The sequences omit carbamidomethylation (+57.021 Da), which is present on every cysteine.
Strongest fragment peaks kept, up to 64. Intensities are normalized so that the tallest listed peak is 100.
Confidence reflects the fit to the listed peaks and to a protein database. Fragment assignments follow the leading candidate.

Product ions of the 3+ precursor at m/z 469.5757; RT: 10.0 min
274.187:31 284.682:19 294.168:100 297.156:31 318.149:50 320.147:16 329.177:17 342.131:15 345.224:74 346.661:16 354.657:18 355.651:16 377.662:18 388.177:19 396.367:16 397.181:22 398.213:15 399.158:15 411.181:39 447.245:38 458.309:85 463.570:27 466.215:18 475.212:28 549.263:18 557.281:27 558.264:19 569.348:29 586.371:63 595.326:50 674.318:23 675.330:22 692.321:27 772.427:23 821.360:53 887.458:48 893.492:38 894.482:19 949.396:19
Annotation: 294.168 -> b2, 458.309 -> y4, 345.224 -> y3, 586.371 -> y5, 821.360 -> b7, 318.149 -> b5^2+, 887.458 -> y8, 411.181 -> b7^2+, 274.187 -> y2, 569.348 -> y5-17, 475.212 -> b8^2+, 557.281 -> y10^2+, 692.321 -> b6, 463.570 -> parent-18^3+, 772.427 -> y7, 558.264 -> b10-18^2+, 346.661 -> b6^2+, 342.131 -> internal PED
First choice: RHPEDGEQLAVR
Assignment confidence: 99%
Mods: none
Calculated monoisotopic mass: 1405.7062 Da
Precursor mass error: -0.7 ppm
Intensity explained: 62%
Bond coverage: 8 of 11
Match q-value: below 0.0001
Neutral mass: 1405.705 Da
Residues whose order the peaks leave open: R1-H2, P3-E4, V11-R12

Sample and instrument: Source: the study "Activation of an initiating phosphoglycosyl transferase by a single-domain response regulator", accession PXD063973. The analysed material came from Myxococcus xanthus DK 1622. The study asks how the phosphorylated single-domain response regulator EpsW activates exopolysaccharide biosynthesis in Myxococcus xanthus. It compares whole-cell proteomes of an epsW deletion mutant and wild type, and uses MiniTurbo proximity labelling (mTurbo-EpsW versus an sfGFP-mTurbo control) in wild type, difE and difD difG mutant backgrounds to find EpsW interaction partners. Experimental condition: strain: DK1622 background; material: cells. Enzyme used for proteolysis: trypsin. Fragmentation by HCD; spectra measured on Orbitrap Exploris 480.